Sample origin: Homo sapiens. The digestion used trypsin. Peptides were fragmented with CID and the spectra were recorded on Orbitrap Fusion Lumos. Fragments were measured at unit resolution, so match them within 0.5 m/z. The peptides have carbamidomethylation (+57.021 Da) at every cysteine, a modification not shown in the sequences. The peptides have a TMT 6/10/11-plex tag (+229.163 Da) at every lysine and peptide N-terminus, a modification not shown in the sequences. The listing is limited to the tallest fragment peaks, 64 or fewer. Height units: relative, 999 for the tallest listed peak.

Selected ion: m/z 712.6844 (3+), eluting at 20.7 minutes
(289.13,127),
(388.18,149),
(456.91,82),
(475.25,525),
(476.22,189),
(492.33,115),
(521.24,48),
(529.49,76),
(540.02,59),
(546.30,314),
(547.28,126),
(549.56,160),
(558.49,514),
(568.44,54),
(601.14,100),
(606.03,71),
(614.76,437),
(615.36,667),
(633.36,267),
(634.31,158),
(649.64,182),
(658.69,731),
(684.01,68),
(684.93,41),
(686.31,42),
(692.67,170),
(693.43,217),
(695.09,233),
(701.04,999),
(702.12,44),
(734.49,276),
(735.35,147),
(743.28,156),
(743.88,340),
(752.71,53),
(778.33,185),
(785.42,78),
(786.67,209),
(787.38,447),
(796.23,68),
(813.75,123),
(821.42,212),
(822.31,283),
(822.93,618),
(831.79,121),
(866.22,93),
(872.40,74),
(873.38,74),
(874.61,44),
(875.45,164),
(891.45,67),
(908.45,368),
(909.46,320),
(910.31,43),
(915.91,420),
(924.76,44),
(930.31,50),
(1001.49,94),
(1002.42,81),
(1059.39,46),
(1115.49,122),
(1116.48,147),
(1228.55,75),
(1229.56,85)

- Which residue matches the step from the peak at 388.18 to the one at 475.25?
  A difference of 87.07 is observed; it matches serine (S), residue mass 87.03.

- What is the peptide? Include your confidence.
  #1 PQDDSGTAGGISSTSASVNR - 99%

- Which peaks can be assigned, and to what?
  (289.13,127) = y2+,
(388.18,149) = y3+,
(456.91,82) = unassigned,
(475.25,525) = y4+,
(476.22,189) = y4+ isotope,
(492.33,115) = unassigned,
(521.24,48) = unassigned,
(529.49,76) = unassigned,
(540.02,59) = y11++,
(546.30,314) = y5+,
(547.28,126) = y5+ isotope,
(549.56,160) = unassigned,
(558.49,514) = b10++,
(568.44,54) = y12++,
(601.14,100) = unassigned,
(606.03,71) = b11-H2O++,
(614.76,437) = b11++,
(615.36,667) = unassigned,
(633.36,267) = y6+,
(634.31,158) = unassigned,
(649.64,182) = unassigned,
(658.69,731) = b12++,
(684.01,68) = unassigned,
(684.93,41) = unassigned,
(686.31,42) = unassigned,
(692.67,170) = unassigned,
(693.43,217) = unassigned,
(695.09,233) = unassigned,
(701.04,999) = unassigned,
(702.12,44) = unassigned,
(734.49,276) = y7+,
(735.35,147) = y7+ isotope,
(743.28,156) = b14-H2O++,
(743.88,340) = unassigned,
(752.71,53) = unassigned,
(778.33,185) = unassigned,
(785.42,78) = unassigned,
(786.67,209) = unassigned,
(787.38,447) = unassigned,
(796.23,68) = unassigned,
(813.75,123) = unassigned,
(821.42,212) = y8+,
(822.31,283) = b16-H2O++,
(822.93,618) = unassigned,
(831.79,121) = b16++,
(866.22,93) = unassigned,
(872.40,74) = unassigned,
(873.38,74) = unassigned,
(874.61,44) = unassigned,
(875.45,164) = unassigned,
(891.45,67) = y9-NH3+,
(908.45,368) = y9+,
(909.46,320) = unassigned,
(910.31,43) = unassigned,
(915.91,420) = unassigned,
(924.76,44) = unassigned,
(930.31,50) = b7+,
(1001.49,94) = b8+,
(1002.42,81) = unassigned,
(1059.39,46) = unassigned,
(1115.49,122) = b10+,
(1116.48,147) = unassigned,
(1228.55,75) = b11+,
(1229.56,85) = unassigned

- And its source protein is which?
  E3 ubiquitin-protein ligase UBR4 (UBR4, Q5T4S7), residues 3775 to 3794.

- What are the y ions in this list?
  y2, y3, y4, y5, y6, y7, y8, y9, y11 and y12.